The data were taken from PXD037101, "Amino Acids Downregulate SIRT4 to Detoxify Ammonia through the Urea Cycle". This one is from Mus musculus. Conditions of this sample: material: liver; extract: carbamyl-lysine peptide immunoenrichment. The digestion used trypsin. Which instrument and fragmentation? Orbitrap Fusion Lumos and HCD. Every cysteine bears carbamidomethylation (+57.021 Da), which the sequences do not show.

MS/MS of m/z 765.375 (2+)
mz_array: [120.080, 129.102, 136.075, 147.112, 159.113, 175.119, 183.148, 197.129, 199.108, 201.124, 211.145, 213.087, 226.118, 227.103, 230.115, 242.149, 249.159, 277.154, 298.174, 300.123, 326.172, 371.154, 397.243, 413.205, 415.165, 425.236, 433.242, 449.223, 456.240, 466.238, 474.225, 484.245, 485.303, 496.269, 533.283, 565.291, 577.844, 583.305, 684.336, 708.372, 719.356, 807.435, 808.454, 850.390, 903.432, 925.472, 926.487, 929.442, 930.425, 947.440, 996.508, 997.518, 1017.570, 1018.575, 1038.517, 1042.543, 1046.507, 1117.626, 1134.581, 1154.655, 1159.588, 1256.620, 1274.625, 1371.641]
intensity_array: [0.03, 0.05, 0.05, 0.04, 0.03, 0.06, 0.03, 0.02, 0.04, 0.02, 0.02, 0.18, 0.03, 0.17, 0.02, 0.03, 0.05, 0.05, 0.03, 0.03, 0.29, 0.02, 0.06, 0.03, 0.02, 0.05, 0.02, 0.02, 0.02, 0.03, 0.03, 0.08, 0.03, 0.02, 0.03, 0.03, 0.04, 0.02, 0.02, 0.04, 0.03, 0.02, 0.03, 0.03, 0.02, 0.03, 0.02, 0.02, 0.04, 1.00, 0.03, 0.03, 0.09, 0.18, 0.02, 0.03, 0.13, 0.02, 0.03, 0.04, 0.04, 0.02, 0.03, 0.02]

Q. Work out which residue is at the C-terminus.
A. It is arginine (R).

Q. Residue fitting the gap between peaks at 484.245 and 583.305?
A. The gap is 99.060, which matches valine (V), residue mass 99.068.

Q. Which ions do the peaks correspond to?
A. 175.119: y1 | 533.283: y4 | 719.356: y6 | 850.390: y7 | 947.440: y8 | 474.225: y8^2 | 1046.507: y9 | 1159.588: y10 | 1274.625: y11 | 371.154: b4 | 484.245: b5 | 583.305: b6 | 929.442: y8-H2O | 930.425: y8-NH3 | 1256.620: y11-H2O | 466.238: b5-H2O | 565.291: b6-H2O | 197.129: internal-VP | 213.087: internal-PD | 326.172: internal-PDL | 413.205: internal-SPDL | 415.165: internal-PMGE

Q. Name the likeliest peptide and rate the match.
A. ASPDLVPMGEWTAR (0.99)

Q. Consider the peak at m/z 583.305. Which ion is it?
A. For m/z 583.305, the assignment is b6: the first 6 residues (ASPDLV), charge 1+.

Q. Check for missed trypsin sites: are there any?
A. Zero missed sites.

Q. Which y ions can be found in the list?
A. y1, y4, y6, y7, y8, y9, y10 and y11.